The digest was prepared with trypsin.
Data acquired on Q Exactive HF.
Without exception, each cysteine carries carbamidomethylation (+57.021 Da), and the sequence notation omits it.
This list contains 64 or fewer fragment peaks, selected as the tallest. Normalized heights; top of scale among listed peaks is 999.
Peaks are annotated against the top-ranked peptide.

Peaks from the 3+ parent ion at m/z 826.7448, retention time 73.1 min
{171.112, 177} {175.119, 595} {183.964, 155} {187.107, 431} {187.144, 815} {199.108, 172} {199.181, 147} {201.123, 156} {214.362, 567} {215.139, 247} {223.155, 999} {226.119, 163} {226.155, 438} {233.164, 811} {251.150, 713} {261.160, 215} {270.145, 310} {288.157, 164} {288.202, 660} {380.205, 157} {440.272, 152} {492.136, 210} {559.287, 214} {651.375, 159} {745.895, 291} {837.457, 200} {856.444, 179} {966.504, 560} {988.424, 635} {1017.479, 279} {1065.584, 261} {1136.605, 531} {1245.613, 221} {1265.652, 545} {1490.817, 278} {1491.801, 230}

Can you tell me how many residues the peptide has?
20 residues in total.

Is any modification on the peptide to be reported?
No, none to report.

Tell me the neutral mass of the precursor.
2477.213 Da = 3 × (m/z − 1.00728).

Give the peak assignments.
{"175.119": "y1", "288.202": "y2", "651.375": "y5", "837.457": "y6", "966.504": "y7", "1065.584": "y8", "1136.605": "y9", "1265.652": "y10", "1490.817": "y12", "745.895": "y12++", "251.150": "b2", "988.424": "b8", "380.205": "b3-H2O", "223.155": "a2", "171.112": "internal-AV", "187.107": "internal-VS", "201.123": "internal-TV", "226.155": "internal-PK", "233.164": "internal-IF-CO", "261.160": "internal-IF", "492.136": "internal-SCED"}

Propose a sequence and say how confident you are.
1. HIFVSCEDPKEAVEWYTVIR, 99%

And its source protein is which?
Uncharacterized protein (DPMN_026635, A0A9D4LRI0), residues 207 to 226.

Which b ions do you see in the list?
b2 and b8.

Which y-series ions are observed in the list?
y1, y2, y5, y6, y7, y8, y9, y10 and y12.